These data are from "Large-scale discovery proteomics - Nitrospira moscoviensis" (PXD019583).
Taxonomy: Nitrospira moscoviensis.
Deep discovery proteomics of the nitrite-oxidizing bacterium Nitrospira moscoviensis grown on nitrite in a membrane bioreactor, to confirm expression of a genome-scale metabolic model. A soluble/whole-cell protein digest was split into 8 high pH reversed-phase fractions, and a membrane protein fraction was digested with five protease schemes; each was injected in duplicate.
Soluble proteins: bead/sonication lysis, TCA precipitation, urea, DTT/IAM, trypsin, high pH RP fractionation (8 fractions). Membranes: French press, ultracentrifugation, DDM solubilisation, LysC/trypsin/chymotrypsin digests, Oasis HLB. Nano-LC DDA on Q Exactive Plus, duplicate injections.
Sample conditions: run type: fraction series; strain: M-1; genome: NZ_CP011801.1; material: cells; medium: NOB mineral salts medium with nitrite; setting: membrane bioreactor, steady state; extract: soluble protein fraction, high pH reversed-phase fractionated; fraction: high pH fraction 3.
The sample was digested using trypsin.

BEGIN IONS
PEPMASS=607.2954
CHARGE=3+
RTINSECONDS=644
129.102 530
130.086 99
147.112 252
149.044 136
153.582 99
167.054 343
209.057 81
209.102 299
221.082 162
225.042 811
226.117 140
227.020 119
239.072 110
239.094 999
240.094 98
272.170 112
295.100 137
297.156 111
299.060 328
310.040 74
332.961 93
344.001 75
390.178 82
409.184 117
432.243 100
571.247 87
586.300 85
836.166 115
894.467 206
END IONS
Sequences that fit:
1) HAEAAGM[Oxidation]KNPHLDEGVK (probable)
Calculated monoisotopic mass: 1818.8683 Da; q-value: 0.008; Organism: Nitrospira moscoviensis; Residues whose order the peaks leave open: H1-A2, E3-A4, A5-N9, P10-D13, E14-V16
Assigned peaks: y1-H2O (129.10); b2 (209.10); y1 (147.11); y8 (894.47); b4 (409.18); y4 (432.24); y1-NH3 (130.09)